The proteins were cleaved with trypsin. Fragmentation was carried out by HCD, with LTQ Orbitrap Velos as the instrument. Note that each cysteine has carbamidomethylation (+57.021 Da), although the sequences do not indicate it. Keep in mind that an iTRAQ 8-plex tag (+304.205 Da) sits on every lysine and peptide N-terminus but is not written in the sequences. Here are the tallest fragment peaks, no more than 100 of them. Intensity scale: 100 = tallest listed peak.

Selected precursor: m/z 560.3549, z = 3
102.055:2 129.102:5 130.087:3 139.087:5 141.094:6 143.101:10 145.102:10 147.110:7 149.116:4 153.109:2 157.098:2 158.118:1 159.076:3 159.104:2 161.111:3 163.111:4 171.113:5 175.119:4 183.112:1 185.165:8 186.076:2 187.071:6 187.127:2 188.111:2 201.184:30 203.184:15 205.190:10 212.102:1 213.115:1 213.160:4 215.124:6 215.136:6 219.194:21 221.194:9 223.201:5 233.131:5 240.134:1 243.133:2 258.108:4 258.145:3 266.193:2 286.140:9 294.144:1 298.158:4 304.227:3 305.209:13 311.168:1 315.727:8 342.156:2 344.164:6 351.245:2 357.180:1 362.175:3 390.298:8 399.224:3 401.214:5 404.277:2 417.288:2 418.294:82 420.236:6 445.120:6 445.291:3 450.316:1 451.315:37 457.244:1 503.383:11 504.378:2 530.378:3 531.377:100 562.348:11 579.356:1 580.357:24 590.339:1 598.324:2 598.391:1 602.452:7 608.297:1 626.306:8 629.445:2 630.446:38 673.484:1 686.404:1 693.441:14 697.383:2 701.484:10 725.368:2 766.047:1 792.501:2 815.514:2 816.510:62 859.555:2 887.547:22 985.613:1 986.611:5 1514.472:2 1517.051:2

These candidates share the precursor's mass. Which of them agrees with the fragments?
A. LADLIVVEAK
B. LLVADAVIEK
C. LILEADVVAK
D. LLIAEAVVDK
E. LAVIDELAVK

Answer B: LLVADAVIEK. Looking at matched b and y ions, we get 2 for A, 11 for B, 3 for C, 3 for D and 4 for E.

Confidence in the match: 99%
What each peak is: imm(E) at 102.055, internal AD-CO at 159.076, internal VA at 171.113, internal LV-CO at 185.165, internal AD at 187.071, internal LV at 213.160, internal IE-CO at 215.136, internal IE at 243.133, internal ADA at 258.108, internal VAD at 286.140, cleaved tag at 305.209, internal VADA at 357.180, a1+ at 390.298, internal LVAD at 399.224, b1+ at 418.294, y1+ at 451.315, a2+ at 503.383, a2+ isotope at 504.378, b2+ at 531.377, y2-H2O+ at 562.348, y2+ at 580.357, a3+ at 602.452, b3+ at 630.446, a4+ at 673.484, y3+ at 693.441, b4+ at 701.484, y4+ at 792.501, b5+ at 816.510, a6+ at 859.555, b6+ at 887.547, b7+ at 986.611